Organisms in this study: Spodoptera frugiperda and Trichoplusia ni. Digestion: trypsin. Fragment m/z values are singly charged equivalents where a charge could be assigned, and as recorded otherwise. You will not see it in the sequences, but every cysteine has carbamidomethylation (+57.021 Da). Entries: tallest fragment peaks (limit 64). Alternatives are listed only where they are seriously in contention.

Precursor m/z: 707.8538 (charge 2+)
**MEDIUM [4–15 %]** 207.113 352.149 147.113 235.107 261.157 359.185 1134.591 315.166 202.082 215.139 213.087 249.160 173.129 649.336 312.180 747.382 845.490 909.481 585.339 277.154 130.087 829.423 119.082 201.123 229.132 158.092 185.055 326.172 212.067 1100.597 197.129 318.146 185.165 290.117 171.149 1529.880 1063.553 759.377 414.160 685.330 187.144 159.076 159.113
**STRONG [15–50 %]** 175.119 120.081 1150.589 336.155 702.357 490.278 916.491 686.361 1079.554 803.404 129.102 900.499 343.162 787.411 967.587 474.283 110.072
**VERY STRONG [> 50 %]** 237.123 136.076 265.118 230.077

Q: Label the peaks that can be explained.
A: y1 (147.113), y2 (261.157), y6 (649.336), y8 (909.481), b2 (230.077), b3 (343.162), y1-H2O (129.102), y1-NH3 (130.087), y6-CH4SO (585.339), y8-CH4SO (845.490), b2-H2O (212.067), a2 (202.082), a3 (315.166), internal AM[Oxidation]A (290.117), internal M[Oxidation]AV (318.146), imm F (120.081), imm Y (136.076)

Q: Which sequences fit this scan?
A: DNLYFIAM[Oxidation]AVNK
Certainty: very strong, 99%

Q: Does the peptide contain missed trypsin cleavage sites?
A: None.